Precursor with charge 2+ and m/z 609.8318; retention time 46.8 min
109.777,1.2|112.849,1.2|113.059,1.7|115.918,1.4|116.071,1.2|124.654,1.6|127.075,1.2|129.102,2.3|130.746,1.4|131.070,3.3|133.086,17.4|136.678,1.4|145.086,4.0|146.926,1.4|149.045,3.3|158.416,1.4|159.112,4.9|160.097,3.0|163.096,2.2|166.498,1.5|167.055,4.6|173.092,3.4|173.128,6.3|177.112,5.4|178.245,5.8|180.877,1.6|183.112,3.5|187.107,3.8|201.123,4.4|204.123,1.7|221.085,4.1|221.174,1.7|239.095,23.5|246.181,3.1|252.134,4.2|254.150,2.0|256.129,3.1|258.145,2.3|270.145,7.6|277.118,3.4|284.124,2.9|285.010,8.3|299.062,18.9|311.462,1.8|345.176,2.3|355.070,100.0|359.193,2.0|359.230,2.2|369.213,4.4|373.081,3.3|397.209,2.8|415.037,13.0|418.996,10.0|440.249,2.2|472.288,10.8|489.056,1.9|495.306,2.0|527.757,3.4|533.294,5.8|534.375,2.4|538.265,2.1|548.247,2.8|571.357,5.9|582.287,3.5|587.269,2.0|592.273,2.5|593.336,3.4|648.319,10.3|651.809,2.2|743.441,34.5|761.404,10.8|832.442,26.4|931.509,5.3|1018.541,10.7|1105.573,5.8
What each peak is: 129.102 = y1-H2O, 173.128 = a2, 183.112 = b2-H2O, 201.123 = b2, 246.181 = y2, 258.145 = int(SVA), 270.145 = b3-H2O, 345.176 = int(SSVA), 369.213 = b4-H2O, 440.249 = b5-H2O, 533.294 = y5, 648.319 = y6, 761.404 = y7, 832.442 = y8, 931.509 = y9, 1018.541 = y10, 1105.573 = y11
Top hit: LSSVALDSAEVK (almost certain, 99%)
Molecular formula: C52H91N13O20
Calculated mass: 1217.6503 Da
Mass error: -1.1 ppm
Share of listed intensity explained: 24%
Backbone bonds with an ion: 8 of 11
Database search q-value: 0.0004
Source protein: Zinc metalloprotease ZmpB (zmpB, Q8DQN5)
Species: Streptococcus pneumoniae

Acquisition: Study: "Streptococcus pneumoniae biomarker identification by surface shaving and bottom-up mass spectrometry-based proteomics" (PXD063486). Source species: Streptococcus pneumoniae. Cells grown 18 h on Columbia blood agar, washed in PBS, immobilised in LPI flow cells, surface-shaved with trypsin 20 min, overnight digestion, desalted; nanoLC C18, 90 min gradient, Orbitrap DDA HCD, label-free quantification. Sample conditions: strain: CCUG 17113; material: intact cells (surface-shaved peptides); medium: Columbia agar with 5% horse blood; time: 18 h (stationary phase); extract: trypsin surface shaving; method: Orbitrap Fusion Lumos, DDA. Enzyme: trypsin.